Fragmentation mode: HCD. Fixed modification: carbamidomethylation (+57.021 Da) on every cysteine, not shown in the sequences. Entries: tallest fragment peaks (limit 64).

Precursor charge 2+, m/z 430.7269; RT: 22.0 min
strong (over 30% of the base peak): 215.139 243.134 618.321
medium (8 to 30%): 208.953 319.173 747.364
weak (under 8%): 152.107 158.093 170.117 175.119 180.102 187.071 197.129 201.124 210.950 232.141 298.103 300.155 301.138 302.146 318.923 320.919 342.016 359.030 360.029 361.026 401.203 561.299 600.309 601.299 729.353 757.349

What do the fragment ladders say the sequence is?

The precursor at m/z 430.7269 with charge 2+ has a neutral mass of 859.439 Da.

y ions in order from the C-terminus, measured from water plus a proton (19.018):
y1 175.119: +156.101 = R
y2 232.141: +57.022 = G
y3 319.173: +87.032 = S
y5 561.299: +242.126 = a mass that would fit E + L/I, or K + N
y6 618.321: +57.022 = G
y7 747.364: +129.043 = E
From the end of the y ladder to the whole peptide (MH+): 113.08 = L/I

b ladder, starting at 1.007 for a proton, read from the N-terminus:
b2 243.134: +242.127 = a mass that would fit E + L/I, or K + N
b3 300.155: +57.021 = G

Together the steps give LEG<242.126>SGR, with each open stretch written as its mass. L = Leu or Ile.

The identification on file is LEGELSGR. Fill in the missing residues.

The gap of 242.126 is EL, calculated 242.127.
Whole peptide: calculated 859.440 Da, measured 859.439.

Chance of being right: 99%
Peaks accounted for: 618.32 -> y6; 215.14 -> a2; 243.13 -> b2; 747.36 -> y7; 319.17 -> y3; 729.35 -> y7-H2O; 300.16 -> b3; 561.30 -> y5; 232.14 -> y2; 175.12 -> y1; 600.31 -> y6-H2O; 187.07 -> int. EG; 601.30 -> y6-NH3; 158.09 -> y1-NH3; 201.12 -> int. LS; 302.15 -> y3-NH3